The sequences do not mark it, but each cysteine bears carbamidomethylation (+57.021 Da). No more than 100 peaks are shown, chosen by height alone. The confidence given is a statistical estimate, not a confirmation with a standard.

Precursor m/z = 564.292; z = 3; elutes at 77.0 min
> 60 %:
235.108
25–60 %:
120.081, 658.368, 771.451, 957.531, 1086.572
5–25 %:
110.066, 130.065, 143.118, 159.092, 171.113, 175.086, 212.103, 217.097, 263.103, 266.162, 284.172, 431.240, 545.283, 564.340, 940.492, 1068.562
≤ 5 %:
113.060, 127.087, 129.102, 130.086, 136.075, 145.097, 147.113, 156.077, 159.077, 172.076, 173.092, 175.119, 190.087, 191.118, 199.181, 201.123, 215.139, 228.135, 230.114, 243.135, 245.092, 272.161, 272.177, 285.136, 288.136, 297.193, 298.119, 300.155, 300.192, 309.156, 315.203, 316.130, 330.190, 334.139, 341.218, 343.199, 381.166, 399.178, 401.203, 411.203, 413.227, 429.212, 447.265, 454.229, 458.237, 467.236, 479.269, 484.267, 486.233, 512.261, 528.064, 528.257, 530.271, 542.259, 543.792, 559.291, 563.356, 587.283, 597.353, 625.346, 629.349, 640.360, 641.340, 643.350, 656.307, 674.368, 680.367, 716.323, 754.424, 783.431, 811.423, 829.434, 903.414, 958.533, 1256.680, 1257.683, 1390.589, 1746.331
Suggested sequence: DFATGLEWILNFHK (very high)
Modifications: none
Formula: C81H115N19O21
Intensity explained: 80%
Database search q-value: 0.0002
Cleavage: one end was not made by the enzyme
Residues whose order the peaks leave open: D1-F2, G5-L6
Assigned peaks: y1 = 147.113 | y2 = 284.172 | y3 = 431.240 | y4 = 545.283 | y5 = 658.368 | y6 = 771.451 | y7 = 957.531 | y7++ = 479.269 | y8 = 1086.572 | y8++ = 543.792 | y10 = 1256.680 | b2 = 263.103 | b3 = 334.139 | y1-H2O = 129.102 | y1-NH3 = 130.086 | y2-H2O = 266.162 | y3-H2O = 413.227 | y4-NH3 = 528.257 | y5-NH3 = 641.340 | y6-NH3 = 754.424 | y8-H2O = 1068.562 | b2-H2O = 245.092 | b3-H2O = 316.130 | b6-H2O = 587.283 | b7-H2O = 716.323 | a2 = 235.108 | internal GL-CO = 143.118 | internal AT-CO = 145.097 | internal TG = 159.077 | internal GL = 171.113 | internal AT = 173.092 | internal ATG-H2O = 212.103 | internal LE-CO = 215.139 | internal LN = 228.135 | internal ATG = 230.114 | internal LE = 243.135 | internal TGL = 272.161 | internal FH = 285.136 | internal GLE = 300.155 | internal ILN = 341.218 | internal ATGL = 343.199 | internal NFH = 399.178 | internal TGLE = 401.203 | internal LEW-H2O = 411.203 | internal LEW = 429.212 | internal GLEW = 486.233 | internal LNFH = 512.261 | immonium F = 120.081 | immonium W = 159.092 | y7 iso1 = 958.533 | y10 iso1 = 1257.683

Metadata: Enzyme used for proteolysis: trypsin. Run on Orbitrap Exploris 480.